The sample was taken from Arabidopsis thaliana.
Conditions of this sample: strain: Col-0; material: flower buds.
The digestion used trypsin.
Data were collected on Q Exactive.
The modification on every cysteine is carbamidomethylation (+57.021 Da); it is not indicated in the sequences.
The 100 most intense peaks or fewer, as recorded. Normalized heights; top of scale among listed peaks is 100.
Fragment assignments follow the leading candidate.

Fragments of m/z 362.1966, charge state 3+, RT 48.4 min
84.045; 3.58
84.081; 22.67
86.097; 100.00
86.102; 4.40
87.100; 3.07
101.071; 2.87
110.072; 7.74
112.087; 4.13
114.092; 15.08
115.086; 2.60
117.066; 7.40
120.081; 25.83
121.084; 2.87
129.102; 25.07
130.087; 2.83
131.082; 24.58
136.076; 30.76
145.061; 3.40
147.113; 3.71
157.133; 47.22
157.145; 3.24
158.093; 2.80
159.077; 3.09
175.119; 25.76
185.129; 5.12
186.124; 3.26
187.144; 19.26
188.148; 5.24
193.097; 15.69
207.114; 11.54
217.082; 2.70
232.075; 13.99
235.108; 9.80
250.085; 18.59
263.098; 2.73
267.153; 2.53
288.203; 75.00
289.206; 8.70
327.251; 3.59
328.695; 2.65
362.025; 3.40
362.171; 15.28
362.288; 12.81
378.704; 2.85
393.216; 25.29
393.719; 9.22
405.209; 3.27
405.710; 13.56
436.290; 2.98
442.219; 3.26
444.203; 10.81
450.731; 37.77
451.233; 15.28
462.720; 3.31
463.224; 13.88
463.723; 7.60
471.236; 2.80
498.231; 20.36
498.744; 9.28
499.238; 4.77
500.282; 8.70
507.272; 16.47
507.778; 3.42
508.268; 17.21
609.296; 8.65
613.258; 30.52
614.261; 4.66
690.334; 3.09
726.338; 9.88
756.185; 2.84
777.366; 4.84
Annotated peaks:
y1 175.119
y2 288.203
y4 500.282
y5^2 328.695
y6^2 393.216
y7^2 450.731
y8^2 507.272
b2 185.129
y1-NH3 158.093
y7-NH3^2 442.219
a2 157.133
int DERP 498.231
immonium E-H2O 84.045
immonium L/I 86.097
immonium R-NH3 112.087
immonium L/I iso1 87.100
y2 iso1 289.206
y6^2 iso1 393.719
y7^2 iso1 451.233
int DERP iso1 499.238
y8^2 iso1 507.778
Peptide matches:
#1 ALDERPDIR: confident, 99%
PTMs: none
Elemental formula: C45H77N15O16
Calculated monoisotopic mass: 1083.5673 Da
Precursor error: +0.6 ppm
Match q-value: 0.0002